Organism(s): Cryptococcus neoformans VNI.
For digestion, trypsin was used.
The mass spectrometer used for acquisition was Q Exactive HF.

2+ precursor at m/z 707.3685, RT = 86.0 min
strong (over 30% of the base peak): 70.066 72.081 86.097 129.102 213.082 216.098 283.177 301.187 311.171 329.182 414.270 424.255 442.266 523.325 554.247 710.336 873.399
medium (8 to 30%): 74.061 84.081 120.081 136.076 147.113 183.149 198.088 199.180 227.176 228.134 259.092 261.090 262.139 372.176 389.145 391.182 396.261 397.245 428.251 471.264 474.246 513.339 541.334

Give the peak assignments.
| m/z | ion |
|---|---|
| 86.097 | imm L/I |
| 329.182 | b(4) |
| 72.081 | imm V |
| 311.171 | b(4)-H2O |
| 710.336 | y(6) |
| 216.098 | b(3) |
| 424.255 | b(5)-H2O |
| 442.266 | b(5) |
| 523.325 | b(6)-H2O |
| 414.270 | a(5) |
| 554.247 | y(4) |
| 129.102 | y(1)-H2O |
| 873.399 | y(7) |
| 301.187 | a(4) |
| 262.139 | y(2) |
| 198.088 | b(3)-H2O |
| 227.176 | internal-LL |
| 74.061 | imm T |
| 147.113 | y(1) |
| 541.334 | b(6) |
| 513.339 | a(6) |
| 391.182 | y(3) |
| 199.180 | internal-LL-CO |
| 136.076 | imm Y |
| 84.081 | imm K-NH3 |

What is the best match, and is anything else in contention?
#1 GGTLLVYGVYEDK (prob. 99%)

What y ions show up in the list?
y1, y2, y3, y4, y6 and y7.

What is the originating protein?
Chlorophyll synthesis pathway protein BchC (CNAG_01558, J9VU15), residues 259 to 271.

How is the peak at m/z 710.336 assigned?
m/z 710.336 corresponds to y(6), i.e. the last 6 residues (GVYEDK), charge 1+.